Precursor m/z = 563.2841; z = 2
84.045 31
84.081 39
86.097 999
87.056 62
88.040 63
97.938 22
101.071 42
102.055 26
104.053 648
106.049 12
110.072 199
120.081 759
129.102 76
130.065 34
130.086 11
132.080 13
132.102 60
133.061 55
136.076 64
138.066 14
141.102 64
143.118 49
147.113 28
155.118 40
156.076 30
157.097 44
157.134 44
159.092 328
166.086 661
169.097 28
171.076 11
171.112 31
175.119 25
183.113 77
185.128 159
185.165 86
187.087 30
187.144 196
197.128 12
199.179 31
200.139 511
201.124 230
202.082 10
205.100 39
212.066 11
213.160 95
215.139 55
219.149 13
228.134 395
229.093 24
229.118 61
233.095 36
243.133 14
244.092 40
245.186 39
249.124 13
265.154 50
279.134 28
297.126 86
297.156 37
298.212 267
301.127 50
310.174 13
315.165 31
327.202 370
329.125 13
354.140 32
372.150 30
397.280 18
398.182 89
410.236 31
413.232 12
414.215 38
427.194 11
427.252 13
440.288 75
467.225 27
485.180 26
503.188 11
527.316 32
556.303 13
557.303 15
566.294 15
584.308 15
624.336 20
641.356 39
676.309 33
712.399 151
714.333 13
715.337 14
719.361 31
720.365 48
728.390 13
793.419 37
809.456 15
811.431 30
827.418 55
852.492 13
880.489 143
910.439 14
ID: NIVLSGGSTMF
Chance of being right: 99%
Elemental formula: C49H80N12O16S; Precursor mass error: +0.0 ppm; Backbone bonds with an ion: 8 of 10; Observed mass: 1124.554 Da; Peptide ends: one end was not made by the enzyme; Order not shown by the fragments: N1-I2
Peaks accounted for:
86.097 → L/I immonium
87.056 → a1
104.053 → M immonium
120.081 → F immonium
166.086 → y1
183.113 → internal LS-H2O
185.165 → internal IV-CO
200.139 → a2
201.124 → internal LS
202.082 → internal SGG
205.100 → internal TM-CO
213.160 → internal IV
228.134 → b2
233.095 → internal TM
297.126 → y2
310.174 → b3-NH3
315.165 → internal LSGG
327.202 → b3
398.182 → y3
440.288 → b4
527.316 → b5
624.336 → b7-NH3
641.356 → b7
728.390 → b8
811.431 → b9-H2O

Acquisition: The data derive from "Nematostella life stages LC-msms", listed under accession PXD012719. Biological source: Nematostella vectensis. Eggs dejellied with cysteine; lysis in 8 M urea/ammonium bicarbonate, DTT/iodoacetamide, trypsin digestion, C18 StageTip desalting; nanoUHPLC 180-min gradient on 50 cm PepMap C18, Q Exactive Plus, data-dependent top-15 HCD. Digestion of the proteins employed trypsin. Peaks come from MaxQuant's processed lists, in which most multiply charged fragments are given as 1+.